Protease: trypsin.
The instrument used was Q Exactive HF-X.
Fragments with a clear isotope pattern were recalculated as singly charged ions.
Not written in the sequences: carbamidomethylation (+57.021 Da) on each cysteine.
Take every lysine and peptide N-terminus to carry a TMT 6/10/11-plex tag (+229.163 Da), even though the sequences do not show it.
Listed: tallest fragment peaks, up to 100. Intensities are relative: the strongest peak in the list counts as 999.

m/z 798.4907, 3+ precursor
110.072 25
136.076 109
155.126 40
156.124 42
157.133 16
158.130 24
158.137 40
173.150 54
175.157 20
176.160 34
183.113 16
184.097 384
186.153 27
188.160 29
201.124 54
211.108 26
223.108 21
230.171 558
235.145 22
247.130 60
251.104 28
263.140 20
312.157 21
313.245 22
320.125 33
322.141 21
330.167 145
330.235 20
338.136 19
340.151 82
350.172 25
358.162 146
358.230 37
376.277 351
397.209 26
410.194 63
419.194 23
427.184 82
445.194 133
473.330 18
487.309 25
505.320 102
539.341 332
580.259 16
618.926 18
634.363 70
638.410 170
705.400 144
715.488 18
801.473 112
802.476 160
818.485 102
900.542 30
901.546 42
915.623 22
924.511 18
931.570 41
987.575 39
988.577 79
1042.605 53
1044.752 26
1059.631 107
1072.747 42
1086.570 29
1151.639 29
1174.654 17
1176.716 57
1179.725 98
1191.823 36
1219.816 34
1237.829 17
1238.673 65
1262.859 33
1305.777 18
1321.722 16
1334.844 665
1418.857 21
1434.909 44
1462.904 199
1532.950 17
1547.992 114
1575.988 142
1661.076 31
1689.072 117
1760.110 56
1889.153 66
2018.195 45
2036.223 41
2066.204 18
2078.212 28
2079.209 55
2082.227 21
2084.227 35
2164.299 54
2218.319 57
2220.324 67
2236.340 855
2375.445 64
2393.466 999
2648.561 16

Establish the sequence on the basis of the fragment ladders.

The neutral mass of the precursor (m/z 798.4907, 3+) is 2392.450 Da.

y ions read from the C-terminal end; the starting point is water plus a proton (19.018):
y1 376.277: +357.259 = K(+229.16)
y2 505.320: +129.043 = E
y3 634.363: +129.043 = E
y4 705.400: +71.037 = A
y5 818.485: +113.085 = L/I
y6 931.570: +113.085 = L/I
y7 1059.631: +128.061 = Q
y8 1174.654: +115.023 = D
y9 1321.722: +147.068 = F
Taking the last y ion from MH+ leaves 1071.74 = a gap, left open

The b-ion series, read from the N-terminus, with a start of 1.007 (one proton):
b1 358.230: +357.223 = Q with the terminal +229.16
b2 715.488: +357.258 = K(+229.16)
b3 1072.747: +357.259 = K(+229.16)
b4 1219.816: +147.069 = F
b5 1334.844: +115.028 = D
b6 1462.904: +128.060 = Q
b7 1575.988: +113.084 = L/I
b8 1689.072: +113.084 = L/I
b9 1760.110: +71.038 = A
b10 1889.153: +129.043 = E
b11 2018.195: +129.042 = E
What remains between the final b ion and the whole peptide (MH+, less water)? 357.25 = K(+229.16)

Peptide: QKKFDQLLAEEK | calculated mass: 2392.450 Da. The masses do not tell L from I, so that choice is not read from the ladders.

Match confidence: secure
Peak annotations:
* 230.171 = cleaved tag
* 330.235 = a1+
* 358.230 = b1+
* 376.277 = y1+
* 487.309 = y2-H2O+
* 505.320 = y2+
* 634.363 = y3+
* 705.400 = y4+
* 715.488 = b2+
* 818.485 = y5+
* 931.570 = y6+
* 1042.605 = y7-NH3+
* 1044.752 = a3+
* 1059.631 = y7+
* 1072.747 = b3+
* 1174.654 = y8+
* 1191.823 = a4+
* 1219.816 = b4+
* 1321.722 = y9+
* 1334.844 = b5+
* 1434.909 = a6+
* 1462.904 = b6+
* 1547.992 = a7+
* 1575.988 = b7+
* 1661.076 = a8+
* 1689.072 = b8+
* 1760.110 = b9+
* 1889.153 = b10+
* 2018.195 = b11+
* 2393.466 = parent+